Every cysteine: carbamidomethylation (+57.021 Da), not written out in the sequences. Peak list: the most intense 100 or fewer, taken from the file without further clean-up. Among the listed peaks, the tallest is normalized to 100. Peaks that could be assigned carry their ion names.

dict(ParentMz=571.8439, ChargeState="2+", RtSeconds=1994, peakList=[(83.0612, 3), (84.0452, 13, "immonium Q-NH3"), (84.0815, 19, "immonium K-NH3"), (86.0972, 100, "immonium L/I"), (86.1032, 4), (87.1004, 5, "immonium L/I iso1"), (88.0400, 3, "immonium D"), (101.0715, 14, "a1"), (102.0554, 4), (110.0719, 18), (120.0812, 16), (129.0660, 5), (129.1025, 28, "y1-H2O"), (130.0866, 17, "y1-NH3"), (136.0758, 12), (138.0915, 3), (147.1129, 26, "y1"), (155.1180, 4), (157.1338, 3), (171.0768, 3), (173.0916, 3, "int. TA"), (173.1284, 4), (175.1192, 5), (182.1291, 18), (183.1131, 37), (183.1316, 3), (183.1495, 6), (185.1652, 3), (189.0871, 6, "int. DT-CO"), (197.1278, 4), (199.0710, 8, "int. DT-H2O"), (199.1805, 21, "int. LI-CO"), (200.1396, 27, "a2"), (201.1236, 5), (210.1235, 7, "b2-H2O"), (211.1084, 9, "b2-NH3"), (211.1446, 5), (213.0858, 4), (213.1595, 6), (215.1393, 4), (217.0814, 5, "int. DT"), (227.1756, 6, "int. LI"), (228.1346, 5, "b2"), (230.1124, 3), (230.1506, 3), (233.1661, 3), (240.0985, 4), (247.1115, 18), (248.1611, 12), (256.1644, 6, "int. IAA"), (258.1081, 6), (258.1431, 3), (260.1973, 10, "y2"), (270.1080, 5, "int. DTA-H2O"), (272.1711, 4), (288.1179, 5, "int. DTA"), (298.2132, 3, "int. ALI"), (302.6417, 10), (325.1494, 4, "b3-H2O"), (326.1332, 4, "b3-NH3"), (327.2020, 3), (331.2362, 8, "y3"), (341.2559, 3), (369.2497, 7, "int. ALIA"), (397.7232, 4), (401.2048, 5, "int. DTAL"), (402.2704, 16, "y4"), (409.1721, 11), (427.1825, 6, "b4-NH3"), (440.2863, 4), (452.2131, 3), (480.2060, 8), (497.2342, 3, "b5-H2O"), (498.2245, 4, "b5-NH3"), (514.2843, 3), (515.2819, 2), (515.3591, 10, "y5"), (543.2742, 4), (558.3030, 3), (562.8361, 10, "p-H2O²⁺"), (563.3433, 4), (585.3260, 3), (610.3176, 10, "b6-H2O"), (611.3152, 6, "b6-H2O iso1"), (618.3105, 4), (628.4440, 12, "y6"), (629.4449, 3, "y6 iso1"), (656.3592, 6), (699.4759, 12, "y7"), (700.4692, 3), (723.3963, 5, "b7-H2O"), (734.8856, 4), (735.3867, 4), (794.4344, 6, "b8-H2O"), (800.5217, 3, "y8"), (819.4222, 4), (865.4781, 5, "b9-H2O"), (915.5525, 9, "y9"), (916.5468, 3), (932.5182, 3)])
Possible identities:
#1 QVDTALIAAIK - 99%
Modifications: none
Formula: C51H91N13O16
Theoretical neutral mass: 1141.6707 Da
Intensity explained: 60%
Cleavages seen: 9 of 10
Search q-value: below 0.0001
Organism: Echinococcus multilocularis
Order taken from the database: Q1-V2

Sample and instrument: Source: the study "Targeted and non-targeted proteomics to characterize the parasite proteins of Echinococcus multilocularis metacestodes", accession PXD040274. The sample under study is from Echinococcus multilocularis. Protease for the digest: trypsin. MS2 fragmentation method: HCD.